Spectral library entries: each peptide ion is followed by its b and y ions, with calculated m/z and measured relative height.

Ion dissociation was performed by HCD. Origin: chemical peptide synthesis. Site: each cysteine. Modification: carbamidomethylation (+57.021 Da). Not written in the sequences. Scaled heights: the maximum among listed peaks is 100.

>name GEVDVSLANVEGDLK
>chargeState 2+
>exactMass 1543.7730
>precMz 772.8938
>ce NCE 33
m/z & relative abundance [%] & annotation \\
147.113 & 9 & y1 \\
187.071 & 80 & b2 \\
260.197 & 27 & y2 \\
286.140 & 30 & b3 \\
375.224 & 6 & y3 \\
401.167 & 57 & b4 \\
423.222 & 3 & y8^2+ \\
432.245 & 39 & y4 \\
479.764 & 1 & y9^2+ \\
500.235 & 11 & b5 \\
561.288 & 35 & y5 \\
587.267 & 4 & b6 \\
660.356 & 17 & y6 \\
700.351 & 3 & b7 \\
771.388 & 1 & b8 \\
774.399 & 34 & y7 \\
845.436 & 65 & y8 \\
885.431 & 2 & b9 \\
958.520 & 31 & y9 \\
984.500 & 1 & b10 \\
1045.552 & 100 & y10 \\
1144.621 & 19 & y11 \\
1259.648 & 25 & y12 \\
1358.716 & 3 & y13 \\

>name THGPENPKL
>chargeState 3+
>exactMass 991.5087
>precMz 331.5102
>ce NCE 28
m/z & relative abundance [%] & annotation \\
132.102 & 8 & y1 \\
179.128 & 24 & y3^2+ \\
197.098 & 1 & b4^2+ \\
239.114 & 77 & b2 \\
260.197 & 51 & y2 \\
261.619 & 6 & b5^2+ \\
296.135 & 100 & b3 \\
357.250 & 100 & y3 \\
393.188 & 7 & b4 \\
471.293 & 16 & y4 \\
522.231 & 42 & b5 \\
600.335 & 1 & y5 \\
636.274 & 5 & b6 \\

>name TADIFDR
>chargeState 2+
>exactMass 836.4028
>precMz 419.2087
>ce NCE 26
m/z & relative abundance [%] & annotation \\
173.092 & 34 & b2 \\
175.119 & 14 & y1 \\
275.653 & 1 & y4^2+ \\
288.119 & 20 & b3 \\
290.146 & 3 & y2 \\
368.685 & 1 & y6^2+ \\
437.214 & 26 & y3 \\
550.298 & 25 & y4 \\
665.325 & 100 & y5 \\
736.362 & 15 & y6 \\

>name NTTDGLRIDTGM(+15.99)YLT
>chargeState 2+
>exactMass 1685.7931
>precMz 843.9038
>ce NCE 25
m/z & relative abundance [%] & annotation \\
120.066 & 2 & y1 \\
216.098 & 22 & b2 \\
233.150 & 16 & y2 \\
317.146 & 3 & b3 \\
396.213 & 9 & y3 \\
432.173 & 5 & b4 \\
572.783 & 10 & b11^2+ \\
602.278 & 4 & b6 \\
646.301 & 93 & b12^2+ \\
701.317 & 8 & y6 \\
727.833 & 100 & b13^2+ \\
736.359 & 2 & y13^2+ \\
758.379 & 15 & b7 \\
784.375 & 55 & b14^2+ \\
816.344 & 4 & y7 \\
871.463 & 14 & b8 \\
929.428 & 3 & y8 \\
986.490 & 22 & b9 \\
1085.530 & 10 & y9 \\
1087.538 & 16 & b10 \\
1144.559 & 11 & b11 \\
1255.635 & 5 & y11 \\
1291.595 & 48 & b12 \\
1370.662 & 6 & y12 \\
1454.658 & 30 & b13 \\
1471.710 & 7 & y13 \\

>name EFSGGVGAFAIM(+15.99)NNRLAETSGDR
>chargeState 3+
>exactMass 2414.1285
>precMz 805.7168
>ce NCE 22
m/z & relative abundance [%] & annotation \\
175.119 & 5 & y1 \\
277.118 & 21 & b2 \\
364.150 & 6 & b3 \\
478.193 & 3 & b5 \\
577.262 & 15 & b6 \\
616.803 & 5 & y11^2+ \\
690.320 & 16 & y12^2+ \\
705.320 & 2 & b8 \\
735.327 & 5 & y7 \\
746.862 & 13 & y13^2+ \\
782.381 & 24 & y14^2+ \\
784.370 & 5 & b15^2+ \\
848.411 & 3 & y8 \\
855.915 & 38 & y15^2+ \\
891.434 & 15 & y16^2+ \\
919.944 & 100 & y17^2+ \\
969.479 & 9 & y18^2+ \\
997.989 & 8 & y19^2+ \\
1026.500 & 16 & y20^2+ \\
1063.502 & 3 & b21^2+ \\
1070.016 & 30 & y21^2+ \\

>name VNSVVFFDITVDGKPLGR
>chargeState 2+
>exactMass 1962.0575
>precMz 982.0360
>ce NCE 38
m/z & relative abundance [%] & annotation \\
175.119 & 27 & y1 \\
214.119 & 37 & b2 \\
301.151 & 60 & b3 \\
400.219 & 16 & b4 \\
442.277 & 27 & y4 \\
627.394 & 100 & y6 \\
742.421 & 12 & y7 \\
841.489 & 15 & y8 \\
942.537 & 23 & y9 \\
1055.621 & 30 & y10 \\
1170.648 & 20 & y11 \\
1317.716 & 26 & y12 \\
1464.785 & 27 & y13 \\
1563.853 & 12 & y14 \\

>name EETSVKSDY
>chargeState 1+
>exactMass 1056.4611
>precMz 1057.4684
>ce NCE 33
m/z & relative abundance [%] & annotation \\
259.092 & 23 & b2 \\
360.140 & 16 & b3 \\
447.172 & 16 & b4 \\
512.235 & 100 & y4 \\
546.241 & 13 & b5 \\
611.304 & 14 & y5 \\
698.336 & 10 & y6 \\
761.368 & 19 & b7 \\
799.383 & 9 & y7 \\
876.395 & 24 & b8 \\

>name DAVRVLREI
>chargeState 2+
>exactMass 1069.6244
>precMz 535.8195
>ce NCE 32
m/z & relative abundance [%] & annotation \\
132.102 & 8 & y1 \\
187.071 & 10 & b2 \\
286.140 & 4 & b3 \\
393.253 & 2 & y6^2+ \\
405.751 & 16 & b7^2+ \\
417.246 & 6 & y3 \\
442.241 & 7 & b4 \\
442.787 & 3 & y7^2+ \\
470.272 & 8 & b8^2+ \\
478.306 & 100 & y8^2+ \\
530.330 & 9 & y4 \\
541.309 & 4 & b5 \\
629.398 & 18 & y5 \\
654.393 & 7 & b6 \\

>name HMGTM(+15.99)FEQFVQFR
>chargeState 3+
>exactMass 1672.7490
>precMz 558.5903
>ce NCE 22
m/z & relative abundance [%] & annotation \\
175.119 & 7 & y1 \\
275.161 & 9 & y4^2+ \\
287.609 & 1 & b5^2+ \\
322.187 & 22 & y2 \\
348.695 & 21 & y5^2+ \\
361.143 & 13 & b6^2+ \\
412.724 & 13 & y6^2+ \\
425.665 & 47 & b7^2+ \\
450.246 & 58 & y3 \\
477.246 & 5 & y7^2+ \\
489.694 & 24 & b8^2+ \\
549.314 & 95 & y4 \\
550.780 & 4 & y8^2+ \\
563.228 & 34 & b9^2+ \\
574.211 & 74 & b5 \\
612.762 & 8 & b10^2+ \\
676.792 & 2 & b11^2+ \\
696.383 & 100 & y5 \\
721.280 & 74 & b6 \\
824.441 & 46 & y6 \\
850.322 & 38 & b7 \\
953.484 & 10 & y7 \\
978.381 & 47 & b8 \\
1125.449 & 12 & b9 \\

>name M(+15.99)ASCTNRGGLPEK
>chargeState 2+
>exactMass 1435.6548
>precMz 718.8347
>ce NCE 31
m/z & relative abundance [%] & annotation \\
147.113 & 26 & y1 \\
219.080 & 13 & b2 \\
276.155 & 6 & y2 \\
306.112 & 4 & b3 \\
373.208 & 100 & y3 \\
476.192 & 4 & b9^2+ \\
486.292 & 4 & y4 \\
532.734 & 4 & b10^2+ \\
581.261 & 4 & b11^2+ \\
600.335 & 4 & y6 \\
609.798 & 13 & y11^2+ \\
645.317 & 6 & y12^2+ \\
951.377 & 7 & b9 \\
971.527 & 5 & y9 \\
1064.461 & 70 & b10 \\
1131.557 & 11 & y10 \\
1218.590 & 16 & y11 \\
1290.557 & 9 & b12 \\

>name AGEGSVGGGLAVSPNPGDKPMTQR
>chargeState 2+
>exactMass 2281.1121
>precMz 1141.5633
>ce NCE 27
m/z & relative abundance [%] & annotation \\
175.119 & 23 & y1 \\
632.318 & 69 & y5 \\
760.413 & 98 & y6 \\
785.379 & 21 & b10 \\
856.416 & 26 & b11 \\
891.452 & 36 & y18^2+ \\
955.484 & 39 & b12 \\
1013.013 & 32 & y21^2+ \\
1029.515 & 35 & y9 \\
1042.516 & 32 & b13 \\
1077.534 & 17 & y22^2+ \\
1240.610 & 84 & y11 \\
1253.612 & 17 & b15 \\
1327.642 & 100 & y12 \\
1426.711 & 29 & y13 \\
1497.748 & 23 & y14 \\
1522.713 & 16 & b18 \\
1610.832 & 11 & y15 \\
1781.896 & 13 & y18 \\

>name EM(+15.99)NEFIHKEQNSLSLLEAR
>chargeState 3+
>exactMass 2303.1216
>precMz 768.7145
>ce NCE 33
m/z & relative abundance [%] & annotation \\
175.119 & 13 & y1 \\
246.156 & 41 & y2 \\
277.085 & 12 & b2 \\
375.199 & 16 & y3 \\
488.283 & 26 & y4 \\
520.171 & 5 & b4 \\
587.763 & 1 & b9^2+ \\
601.367 & 25 & y5 \\
667.239 & 1 & b5 \\
688.399 & 100 & y6 \\
694.381 & 27 & y12^2+ \\
708.814 & 1 & b11^2+ \\
752.330 & 1 & b12^2+ \\
762.910 & 46 & y13^2+ \\
801.483 & 35 & y7 \\
819.452 & 12 & y14^2+ \\
888.515 & 31 & y8 \\
892.986 & 18 & y15^2+ \\
917.382 & 1 & b7 \\
957.508 & 5 & y16^2+ \\
1002.558 & 24 & y9 \\
1014.529 & 16 & y17^2+ \\
1130.616 & 14 & y10 \\
1259.659 & 23 & y11 \\
1387.754 & 8 & y12 \\
1524.813 & 1 & y13 \\